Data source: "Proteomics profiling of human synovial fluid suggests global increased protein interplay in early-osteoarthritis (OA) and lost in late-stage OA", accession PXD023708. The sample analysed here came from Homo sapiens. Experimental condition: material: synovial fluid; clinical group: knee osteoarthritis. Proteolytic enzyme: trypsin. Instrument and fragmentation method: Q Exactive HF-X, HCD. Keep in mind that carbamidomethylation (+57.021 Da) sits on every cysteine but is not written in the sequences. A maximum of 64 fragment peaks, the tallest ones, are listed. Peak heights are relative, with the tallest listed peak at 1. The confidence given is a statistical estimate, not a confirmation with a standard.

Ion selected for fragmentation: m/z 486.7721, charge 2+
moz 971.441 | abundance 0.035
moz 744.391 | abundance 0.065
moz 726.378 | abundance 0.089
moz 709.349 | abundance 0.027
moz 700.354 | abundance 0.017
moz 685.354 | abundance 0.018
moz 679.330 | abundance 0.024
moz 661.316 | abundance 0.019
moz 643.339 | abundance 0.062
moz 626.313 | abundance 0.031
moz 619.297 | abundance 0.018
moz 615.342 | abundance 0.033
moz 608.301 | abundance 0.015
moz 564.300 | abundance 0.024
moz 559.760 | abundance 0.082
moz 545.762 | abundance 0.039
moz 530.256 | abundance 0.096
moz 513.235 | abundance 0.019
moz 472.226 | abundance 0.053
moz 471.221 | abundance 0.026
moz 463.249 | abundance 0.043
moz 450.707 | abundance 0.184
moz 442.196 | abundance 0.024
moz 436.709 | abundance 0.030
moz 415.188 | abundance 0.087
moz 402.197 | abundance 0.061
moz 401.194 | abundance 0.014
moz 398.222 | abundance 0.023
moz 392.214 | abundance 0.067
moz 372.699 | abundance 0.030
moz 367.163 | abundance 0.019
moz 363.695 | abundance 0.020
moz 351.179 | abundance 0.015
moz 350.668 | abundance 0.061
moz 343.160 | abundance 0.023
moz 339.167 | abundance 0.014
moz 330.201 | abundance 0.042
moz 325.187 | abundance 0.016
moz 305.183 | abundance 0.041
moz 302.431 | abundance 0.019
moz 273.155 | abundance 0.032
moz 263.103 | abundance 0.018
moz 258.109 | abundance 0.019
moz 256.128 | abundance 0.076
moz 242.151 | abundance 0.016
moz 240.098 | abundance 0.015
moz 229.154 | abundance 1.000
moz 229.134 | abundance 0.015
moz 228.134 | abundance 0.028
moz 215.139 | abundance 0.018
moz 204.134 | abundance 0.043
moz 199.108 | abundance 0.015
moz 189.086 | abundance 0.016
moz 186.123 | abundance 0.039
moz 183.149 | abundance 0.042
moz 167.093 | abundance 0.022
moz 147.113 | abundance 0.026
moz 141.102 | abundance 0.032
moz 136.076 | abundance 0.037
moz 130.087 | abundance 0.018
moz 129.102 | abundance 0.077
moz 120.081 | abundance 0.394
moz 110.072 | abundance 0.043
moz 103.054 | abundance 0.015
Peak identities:
229.154 → y2+
330.201 → y3+
273.155 → b3+
530.256 → b5+
643.339 → b6+
744.391 → b7+
372.699 → b7++
256.128 → b3-NH3+
513.235 → b5-NH3+
626.313 → b6-NH3+
726.378 → b7-H2O+
363.695 → b7-H2O++
615.342 → a6+
186.123 → int(GK)
215.139 → int(IT)
240.098 → int(QE-H2O)
258.109 → int(QE)
Best hit: SGKQEITLP 90%
Modified residues: none | Chemical formula: C42H73N11O15 | Mass error: +0.9 ppm | Matched intensity: 46% | Bond coverage: 4 of 8 | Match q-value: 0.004 | Protein's organism: Homo sapiens | Order not fixed by the main ion series: S1-K3, Q4-E5, L8-P9